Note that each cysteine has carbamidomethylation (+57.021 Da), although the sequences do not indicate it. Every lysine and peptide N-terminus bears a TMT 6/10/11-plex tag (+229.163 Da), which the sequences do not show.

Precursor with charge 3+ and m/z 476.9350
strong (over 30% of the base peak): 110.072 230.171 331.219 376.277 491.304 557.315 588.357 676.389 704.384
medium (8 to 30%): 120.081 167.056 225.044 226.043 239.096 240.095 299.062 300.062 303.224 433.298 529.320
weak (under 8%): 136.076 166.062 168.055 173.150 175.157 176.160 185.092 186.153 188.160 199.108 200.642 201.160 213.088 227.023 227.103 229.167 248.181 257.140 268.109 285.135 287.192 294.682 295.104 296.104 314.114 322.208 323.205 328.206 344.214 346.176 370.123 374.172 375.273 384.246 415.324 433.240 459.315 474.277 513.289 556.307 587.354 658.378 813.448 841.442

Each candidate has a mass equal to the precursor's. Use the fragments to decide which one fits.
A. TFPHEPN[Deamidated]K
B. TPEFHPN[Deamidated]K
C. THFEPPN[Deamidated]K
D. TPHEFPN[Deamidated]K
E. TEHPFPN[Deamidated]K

TPEFHPN[Deamidated]K, choice B.

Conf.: secure, 99%
Matched peaks: 376.277 [y1], 491.304 [y2], 588.357 [y3], 294.682 [y3 2+], 331.219 [b1], 557.315 [b3], 704.384 [b4], 841.442 [b5], 474.277 [y2-NH3], 303.224 [a1], 529.320 [a3], 676.389 [a4], 813.448 [a5], 185.092 [internal PN[Deamidated]-CO], 199.108 [internal PE-CO], 213.088 [internal PN[Deamidated]], 227.103 [internal PE], 257.140 [internal FH-CO], 285.135 [internal FH], 374.172 [internal PEF], 110.072 [Imm-H], 120.081 [Imm-F], 230.171 [whole tag]